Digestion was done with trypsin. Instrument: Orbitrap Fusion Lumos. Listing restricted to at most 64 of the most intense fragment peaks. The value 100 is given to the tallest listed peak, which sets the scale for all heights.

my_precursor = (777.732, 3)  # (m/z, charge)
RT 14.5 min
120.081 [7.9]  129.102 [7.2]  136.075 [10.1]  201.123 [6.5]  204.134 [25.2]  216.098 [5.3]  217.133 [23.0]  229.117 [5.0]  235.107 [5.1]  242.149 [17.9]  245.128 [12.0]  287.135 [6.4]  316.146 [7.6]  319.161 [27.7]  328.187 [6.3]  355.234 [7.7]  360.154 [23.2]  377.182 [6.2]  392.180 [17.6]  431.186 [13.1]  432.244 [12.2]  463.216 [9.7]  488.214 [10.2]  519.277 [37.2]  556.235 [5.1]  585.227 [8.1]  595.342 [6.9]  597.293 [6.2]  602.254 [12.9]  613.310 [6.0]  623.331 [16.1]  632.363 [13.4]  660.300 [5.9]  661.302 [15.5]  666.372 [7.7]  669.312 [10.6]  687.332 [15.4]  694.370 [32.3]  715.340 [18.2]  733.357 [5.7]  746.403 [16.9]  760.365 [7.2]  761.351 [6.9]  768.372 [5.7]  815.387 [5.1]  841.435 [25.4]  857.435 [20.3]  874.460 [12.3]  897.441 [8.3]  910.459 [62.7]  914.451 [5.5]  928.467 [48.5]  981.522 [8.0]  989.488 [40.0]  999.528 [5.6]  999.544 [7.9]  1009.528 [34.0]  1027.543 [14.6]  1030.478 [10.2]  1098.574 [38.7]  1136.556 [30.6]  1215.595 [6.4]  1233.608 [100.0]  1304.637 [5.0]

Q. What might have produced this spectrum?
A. IQIMHAFSVAPFDQNLSIDGK
Certainty: 0.99
Other contenders: none

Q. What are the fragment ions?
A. imm. F = 120.081 | y1-H2O = 129.102 | int. LS = 201.123 | y2 = 204.134 | int. PF-CO = 217.133 | int. ID = 229.117 | int. FS = 235.107 | b2 = 242.149 | int. PF = 245.128 | y3 = 319.161 | b3 = 355.234 | int. PFD = 360.154 | y4 = 432.244 | int. PFDQ = 488.214 | y5 = 519.277 | int. PFDQN = 602.254 | b5 = 623.331 | y6 = 632.363 | a6 = 666.372 | b6 = 694.370 | int. PFDQNL = 715.340 | y7 = 746.403 | b7 = 841.435 | y8-NH3 = 857.435 | y8 = 874.460 | b8-H2O = 910.459 | y17-H2O++ = 914.451 | b8 = 928.467 | y9 = 989.488 | a9 = 999.544 | b9-H2O = 1009.528 | b9 = 1027.543 | b10 = 1098.574 | y10 = 1136.556 | y11-H2O = 1215.595 | y11 = 1233.608 | y12 = 1304.637